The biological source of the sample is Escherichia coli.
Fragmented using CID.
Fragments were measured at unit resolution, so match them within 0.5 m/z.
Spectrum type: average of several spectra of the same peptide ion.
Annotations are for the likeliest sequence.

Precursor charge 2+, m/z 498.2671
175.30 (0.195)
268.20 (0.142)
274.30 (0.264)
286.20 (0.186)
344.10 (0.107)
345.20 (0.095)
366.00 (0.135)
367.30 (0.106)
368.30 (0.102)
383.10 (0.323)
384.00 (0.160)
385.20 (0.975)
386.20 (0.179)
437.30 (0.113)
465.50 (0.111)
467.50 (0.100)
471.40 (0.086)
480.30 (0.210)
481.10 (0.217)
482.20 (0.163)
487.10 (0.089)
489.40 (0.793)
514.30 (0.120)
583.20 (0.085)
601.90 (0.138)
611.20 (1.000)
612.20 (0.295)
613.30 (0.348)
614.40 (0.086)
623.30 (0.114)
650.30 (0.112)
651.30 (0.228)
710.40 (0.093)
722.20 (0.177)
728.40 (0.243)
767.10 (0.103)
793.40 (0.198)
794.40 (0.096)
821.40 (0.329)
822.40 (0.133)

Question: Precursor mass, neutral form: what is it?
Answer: It comes to 994.520 Da, via (m/z − 1.00728) × 2.

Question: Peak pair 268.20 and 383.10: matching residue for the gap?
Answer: Gap 114.90: aspartate (D), residue mass 115.03.

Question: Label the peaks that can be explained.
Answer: 385.20 -> y3 +PIR, 514.30 -> y4 +E, 613.30 -> y5 +V, 728.40 -> y6 +D, 268.20 -> b2 +Q(pyro)R, 383.10 -> b3 +D, 611.20 -> b5 +VE, 821.40 -> b7 +PI, 367.30 -> y3-H2O, 710.40 -> y6-H2O, 793.40 -> a7, 489.40 -> p-H2O^2, 386.20 -> y3 M+1, 612.20 -> b5 M+1, 614.40 -> y5 M+1, 822.40 -> b7 M+1

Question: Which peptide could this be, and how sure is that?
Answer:
1. Q(pyro)RDVEPIR	0.99

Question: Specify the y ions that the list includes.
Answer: y3, y4, y5 and y6.

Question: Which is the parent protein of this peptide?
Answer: Dual-action ribosomal maturation protein DarP (darP, P0A8X0), residues 91 to 98.

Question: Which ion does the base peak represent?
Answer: The ion observed at m/z 611.20 is b5. It represents the first 5 residues (QRDVE), charge 1+.